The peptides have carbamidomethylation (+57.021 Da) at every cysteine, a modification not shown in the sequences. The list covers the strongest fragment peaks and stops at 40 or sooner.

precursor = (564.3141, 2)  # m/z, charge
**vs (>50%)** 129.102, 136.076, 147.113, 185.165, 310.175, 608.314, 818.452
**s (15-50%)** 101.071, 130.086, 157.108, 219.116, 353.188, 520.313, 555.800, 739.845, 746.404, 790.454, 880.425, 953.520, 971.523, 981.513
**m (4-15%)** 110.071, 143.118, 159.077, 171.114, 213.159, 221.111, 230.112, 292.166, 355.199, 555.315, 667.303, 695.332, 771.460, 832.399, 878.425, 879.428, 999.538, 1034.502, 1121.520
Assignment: RPPGAEPLYK
Probability: 99%
Runners-up: none in contention
Mods: none | Formula: C52H82N14O14 | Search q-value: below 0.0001 | Observed mass: 1126.614 Da | Stretches of unproven order: P2-E6
Peak assignments:
y1: 147.113
y2: 310.175
y4: 520.313
y9: 971.523
b6: 608.314
b7++: 353.188
b8: 818.452
b9: 981.513
y1-H2O: 129.102
y1-NH3: 130.086
y2-H2O: 292.166
a8: 790.454
a9: 953.520
precursor-NH3++: 555.800
immonium Y: 136.076

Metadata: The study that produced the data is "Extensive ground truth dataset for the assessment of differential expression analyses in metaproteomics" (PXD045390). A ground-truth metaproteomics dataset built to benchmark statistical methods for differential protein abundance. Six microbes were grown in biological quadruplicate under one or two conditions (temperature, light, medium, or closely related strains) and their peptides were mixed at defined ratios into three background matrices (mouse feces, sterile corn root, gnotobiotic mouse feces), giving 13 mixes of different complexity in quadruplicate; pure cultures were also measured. The protease here was trypsin. Setup: Orbitrap Exploris 480, HCD.